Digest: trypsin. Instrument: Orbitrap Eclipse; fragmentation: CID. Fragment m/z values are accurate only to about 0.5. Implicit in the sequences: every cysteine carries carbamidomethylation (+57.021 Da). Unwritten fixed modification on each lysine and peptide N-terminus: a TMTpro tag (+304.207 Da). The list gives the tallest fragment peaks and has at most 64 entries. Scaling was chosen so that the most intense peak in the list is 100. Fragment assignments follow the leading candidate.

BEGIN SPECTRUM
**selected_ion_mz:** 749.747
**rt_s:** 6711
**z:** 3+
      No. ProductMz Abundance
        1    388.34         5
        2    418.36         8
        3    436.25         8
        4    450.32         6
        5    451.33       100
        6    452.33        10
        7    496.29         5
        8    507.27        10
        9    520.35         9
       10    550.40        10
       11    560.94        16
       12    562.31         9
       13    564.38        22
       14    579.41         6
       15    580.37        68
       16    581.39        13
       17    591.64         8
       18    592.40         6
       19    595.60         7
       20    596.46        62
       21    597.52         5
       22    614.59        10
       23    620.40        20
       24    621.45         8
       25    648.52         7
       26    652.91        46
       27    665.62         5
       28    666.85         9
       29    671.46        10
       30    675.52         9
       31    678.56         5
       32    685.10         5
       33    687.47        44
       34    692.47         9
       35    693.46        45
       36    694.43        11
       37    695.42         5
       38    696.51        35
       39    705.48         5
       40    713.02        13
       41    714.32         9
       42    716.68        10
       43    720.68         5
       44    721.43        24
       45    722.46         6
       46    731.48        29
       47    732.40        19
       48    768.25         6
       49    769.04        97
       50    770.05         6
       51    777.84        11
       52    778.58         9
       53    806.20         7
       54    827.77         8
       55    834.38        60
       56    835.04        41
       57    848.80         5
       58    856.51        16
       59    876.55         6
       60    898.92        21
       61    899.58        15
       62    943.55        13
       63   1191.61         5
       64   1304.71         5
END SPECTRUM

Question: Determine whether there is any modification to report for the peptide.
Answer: Modifications to report: none.

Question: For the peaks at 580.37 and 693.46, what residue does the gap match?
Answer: A difference of 113.09 is observed; it matches leucine or isoleucine (L/I), residue mass 113.08.

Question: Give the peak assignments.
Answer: y1 +K 451.33, y2 +E 580.37, y3 +L 693.46, y4 +Y 856.51, y5 +S 943.55, y7^2+ +AL 564.38, b1 +L 418.36, b5 876.55, b7^2+ +DE 560.94, b8 +A 1191.61, b8^2+ 596.46, b9 +L 1304.71, b9^2+ 652.91, b10^2+ +S 696.51, b11^2+ +Y 777.84, b12^2+ +L 834.38, b13^2+ +E 898.92, y2-H2O 562.31, y3-H2O 675.52, b10-H2O^2+ 687.47, b11-H2O^2+ 769.04, y1 isotope 452.33, y2 isotope 581.39, y3 isotope 694.43

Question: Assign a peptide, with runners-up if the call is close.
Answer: LPVMMDEALSYLEK - 99%

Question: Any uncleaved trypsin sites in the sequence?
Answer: It has none.

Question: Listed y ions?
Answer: y1, y2, y3, y4, y5 and y7.